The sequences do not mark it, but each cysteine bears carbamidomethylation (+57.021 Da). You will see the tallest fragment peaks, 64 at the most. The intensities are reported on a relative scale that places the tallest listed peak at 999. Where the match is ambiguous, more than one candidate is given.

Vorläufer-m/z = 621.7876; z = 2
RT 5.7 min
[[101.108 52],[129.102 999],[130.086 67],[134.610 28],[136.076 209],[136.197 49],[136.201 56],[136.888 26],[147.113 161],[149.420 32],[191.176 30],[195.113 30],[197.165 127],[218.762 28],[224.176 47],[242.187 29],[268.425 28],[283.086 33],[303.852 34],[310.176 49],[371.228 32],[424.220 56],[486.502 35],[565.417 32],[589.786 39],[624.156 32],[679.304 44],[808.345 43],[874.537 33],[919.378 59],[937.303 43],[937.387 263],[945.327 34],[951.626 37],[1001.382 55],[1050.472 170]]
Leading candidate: KLEEGM[Oxidation]DNYK (99%)
Share of listed intensity explained: 74%
Bonds covered: 5 of 9
Source protein: Glutathione S-transferase omega-1 (Gsto1, O09131)
Position in protein: 152-161
Species: Mus musculus
Observed mass: 1241.561 Da
Order not fixed by the main ion series: K1-L2, E4-D7
Assigned peaks: 129.10 = y1-H2O, 937.39 = y8-CH4SO, 136.08 = imm(Y), 1050.47 = y9-CH4SO, 147.11 = y1, 130.09 = y1-NH3, 424.22 = y3, 1001.38 = y8, 101.11 = a1, 310.18 = y2, 224.18 = b2-H2O, 679.30 = y6-CH4SO, 808.35 = y7-CH4SO, 589.79 = prec-CH4SO++, 371.23 = b3, 242.19 = b2

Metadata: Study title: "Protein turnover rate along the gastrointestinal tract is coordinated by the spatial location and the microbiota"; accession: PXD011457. Biological source: Mus musculus. Conditions of this sample: fraction: SAX fraction pH 3. Digestion was done with trypsin. Ion dissociation was performed by HCD.